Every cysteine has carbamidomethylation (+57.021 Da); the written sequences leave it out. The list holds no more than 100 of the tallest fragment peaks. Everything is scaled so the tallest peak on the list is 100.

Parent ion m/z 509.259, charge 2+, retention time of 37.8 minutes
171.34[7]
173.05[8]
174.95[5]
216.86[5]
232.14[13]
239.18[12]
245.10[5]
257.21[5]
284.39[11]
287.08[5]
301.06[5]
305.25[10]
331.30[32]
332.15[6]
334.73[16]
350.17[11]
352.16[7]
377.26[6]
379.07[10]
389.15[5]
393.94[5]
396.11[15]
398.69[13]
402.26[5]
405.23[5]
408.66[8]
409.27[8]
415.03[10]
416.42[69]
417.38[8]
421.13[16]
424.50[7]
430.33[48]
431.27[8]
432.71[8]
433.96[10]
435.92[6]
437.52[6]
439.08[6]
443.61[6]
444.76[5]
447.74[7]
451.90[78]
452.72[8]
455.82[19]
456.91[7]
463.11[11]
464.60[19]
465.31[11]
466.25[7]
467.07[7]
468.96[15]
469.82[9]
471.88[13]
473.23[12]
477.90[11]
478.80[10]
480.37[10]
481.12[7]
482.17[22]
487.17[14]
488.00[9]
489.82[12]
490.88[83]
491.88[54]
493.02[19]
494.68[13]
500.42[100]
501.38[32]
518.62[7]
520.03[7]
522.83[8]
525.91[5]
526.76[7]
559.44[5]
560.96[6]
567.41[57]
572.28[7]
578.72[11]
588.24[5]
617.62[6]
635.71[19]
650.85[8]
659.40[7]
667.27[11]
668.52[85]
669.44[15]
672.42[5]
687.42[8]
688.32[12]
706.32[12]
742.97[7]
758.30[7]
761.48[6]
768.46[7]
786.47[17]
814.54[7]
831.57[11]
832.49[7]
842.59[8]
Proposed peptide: DAYTHVVGR - near certain
Cleavages seen: 7 of 8
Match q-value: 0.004
Neutral mass: 1016.503 Da
Residues the ladder does not order: G8-R9
Matched peaks: y2 (232.14), y5++ (284.39), y3 (331.30), y6++ (334.73), b3 (350.17), y7++ (416.42), y4 (430.33), y4 isotope (431.27), y8++ (451.90), prec-H2O++ (500.42), y5 (567.41), b5 (588.24), a6 (659.40), y6 (668.52), y6 isotope (669.44), b6 (687.42), b7-H2O (768.46), b7 (786.47), y7-NH3 (814.54), y7 (831.57), y7 isotope (832.49)

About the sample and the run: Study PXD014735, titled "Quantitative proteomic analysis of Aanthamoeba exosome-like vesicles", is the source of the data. The sample was taken from Acanthamoeba castellanii. Sample details: strain: ATCC 30010; material: extracellular vesicles from culture supernatant; medium: PYG medium (proteose peptone yeast extract glucose); extract: exosome-like vesicle protein, trypsin digest, desalted. The sample was digested using trypsin. Instrument: LTQ Orbitrap (fragmentation by CID). Fragments were measured at unit resolution, so match them within 0.5 m/z.